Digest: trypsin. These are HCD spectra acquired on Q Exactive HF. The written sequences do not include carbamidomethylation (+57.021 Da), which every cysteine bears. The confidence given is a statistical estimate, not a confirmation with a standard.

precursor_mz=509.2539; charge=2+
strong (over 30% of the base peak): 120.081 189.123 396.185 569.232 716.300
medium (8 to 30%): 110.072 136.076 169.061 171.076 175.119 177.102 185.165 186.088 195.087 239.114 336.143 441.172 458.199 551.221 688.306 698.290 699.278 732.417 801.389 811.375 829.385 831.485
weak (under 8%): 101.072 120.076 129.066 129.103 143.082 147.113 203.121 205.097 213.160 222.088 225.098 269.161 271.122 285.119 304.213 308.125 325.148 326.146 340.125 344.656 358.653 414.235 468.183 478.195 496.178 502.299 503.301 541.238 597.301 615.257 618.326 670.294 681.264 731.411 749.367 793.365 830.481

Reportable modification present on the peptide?
None.

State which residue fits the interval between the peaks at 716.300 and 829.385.
The gap comes to 113.085. The residue that fits is leucine or isoleucine (L/I), residue mass 113.084.

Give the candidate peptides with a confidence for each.
#1 THSDQFLVA (secure)

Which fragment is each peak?
101.07 immonium Q
110.07 immonium H
120.08 immonium F
185.17 int LV-CO
189.12 y2
213.16 int LV
225.10 int HS
239.11 b2
285.12 b5^2+
326.15 b3
340.13 int HSD
358.65 b6^2+
441.17 b4
468.18 int HSDQ
478.20 int SDQF
541.24 a5
551.22 b5-H2O
569.23 b5
688.31 a6
698.29 b6-H2O
699.28 b6-NH3
716.30 b6
801.39 a7
811.38 b7-H2O
829.39 b7

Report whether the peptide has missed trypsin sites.
Missed sites: 0.

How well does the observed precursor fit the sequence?
The theoretical m/z is 509.2536, which gives an error of +0.5 ppm.